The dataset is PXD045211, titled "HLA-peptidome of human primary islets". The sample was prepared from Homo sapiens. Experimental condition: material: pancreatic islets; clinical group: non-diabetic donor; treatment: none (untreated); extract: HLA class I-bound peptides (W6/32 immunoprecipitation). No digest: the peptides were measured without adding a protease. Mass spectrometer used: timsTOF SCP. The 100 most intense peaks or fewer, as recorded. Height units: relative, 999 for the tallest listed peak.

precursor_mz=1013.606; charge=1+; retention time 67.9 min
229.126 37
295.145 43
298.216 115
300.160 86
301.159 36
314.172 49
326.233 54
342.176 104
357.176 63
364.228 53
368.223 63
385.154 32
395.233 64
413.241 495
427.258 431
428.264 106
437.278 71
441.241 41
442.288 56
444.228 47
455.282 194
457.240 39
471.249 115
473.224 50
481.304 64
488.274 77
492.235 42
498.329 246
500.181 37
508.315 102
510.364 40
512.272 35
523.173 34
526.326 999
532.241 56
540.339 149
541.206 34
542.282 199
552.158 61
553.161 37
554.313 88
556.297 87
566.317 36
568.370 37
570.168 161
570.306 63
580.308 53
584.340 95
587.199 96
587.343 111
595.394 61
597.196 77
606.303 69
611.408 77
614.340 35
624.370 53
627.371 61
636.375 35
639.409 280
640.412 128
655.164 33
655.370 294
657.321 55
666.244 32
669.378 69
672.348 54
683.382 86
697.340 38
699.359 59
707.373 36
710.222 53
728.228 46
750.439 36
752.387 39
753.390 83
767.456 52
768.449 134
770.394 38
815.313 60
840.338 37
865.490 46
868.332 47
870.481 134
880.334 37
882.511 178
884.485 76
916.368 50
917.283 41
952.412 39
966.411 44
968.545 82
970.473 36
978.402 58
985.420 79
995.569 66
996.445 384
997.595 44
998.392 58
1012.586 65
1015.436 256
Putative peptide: LLAEVIENL
Confidence: probable, 95%
Runners-up: none
Modified residues: none | Molecular formula: C46H80N10O15 | Intensity explained: 42% | Source protein: m7GpppX diphosphatase (DCPS, Q96C86) | Location: 297-305 | Taxon: Homo sapiens | Neutral mass: 1012.599 Da | Residues the ladder does not order: L1-A3
Identified fragments: 488.274 y4, 587.343 y5, 298.216 b3, 427.258 b4, 526.326 b5, 639.409 b6, 768.449 b7, 882.511 b8, 357.176 y3-H2O, 471.249 y4-NH3, 699.359 y6-NH3, 770.394 y7-NH3, 508.315 b5-H2O, 750.439 b7-H2O, 498.329 a5, 611.408 a6, 995.569 precursor-H2O, 300.160 internal AEV, 314.172 internal LAE, 413.241 internal LAEV, 301.159 internal AEV 13C, 428.264 b4 13C, 640.412 b6 13C